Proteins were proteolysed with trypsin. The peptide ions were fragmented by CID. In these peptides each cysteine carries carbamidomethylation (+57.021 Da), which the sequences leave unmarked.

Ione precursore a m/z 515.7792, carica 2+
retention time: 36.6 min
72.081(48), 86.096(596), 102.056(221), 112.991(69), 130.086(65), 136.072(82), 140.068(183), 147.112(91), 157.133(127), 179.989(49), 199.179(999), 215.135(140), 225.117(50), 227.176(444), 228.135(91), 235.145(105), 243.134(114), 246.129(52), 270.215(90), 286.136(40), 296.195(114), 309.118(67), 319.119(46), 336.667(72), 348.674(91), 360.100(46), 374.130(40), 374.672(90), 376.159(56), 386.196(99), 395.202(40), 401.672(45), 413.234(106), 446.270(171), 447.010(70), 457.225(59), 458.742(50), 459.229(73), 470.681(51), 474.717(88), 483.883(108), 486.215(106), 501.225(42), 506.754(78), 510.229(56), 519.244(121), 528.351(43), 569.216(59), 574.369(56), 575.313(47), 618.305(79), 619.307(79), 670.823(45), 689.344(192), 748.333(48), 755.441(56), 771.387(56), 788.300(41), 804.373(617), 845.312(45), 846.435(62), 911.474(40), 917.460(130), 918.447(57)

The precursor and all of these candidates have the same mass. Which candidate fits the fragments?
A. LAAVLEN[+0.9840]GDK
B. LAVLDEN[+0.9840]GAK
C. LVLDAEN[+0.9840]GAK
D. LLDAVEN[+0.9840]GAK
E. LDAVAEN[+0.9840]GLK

Which one? D, LLDAVEN[+0.9840]GAK. Matched fragment ions of the b and y series: 4 for A, 5 for B, 4 for C, 9 for D and 3 for E.

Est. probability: 0.85
Peak identities: a2 (199.179), y8 (804.373), imm L/I (86.096), b2 (227.176), imm E (102.056), y7 (689.344), y9 (917.460), y5 (519.244), b4 (413.234), y1 (147.112), y6 (618.305), y9²⁺ (459.229), y7-NH3²⁺ (336.667), y1-NH3 (130.086), imm V (72.081), y5-H2O (501.225)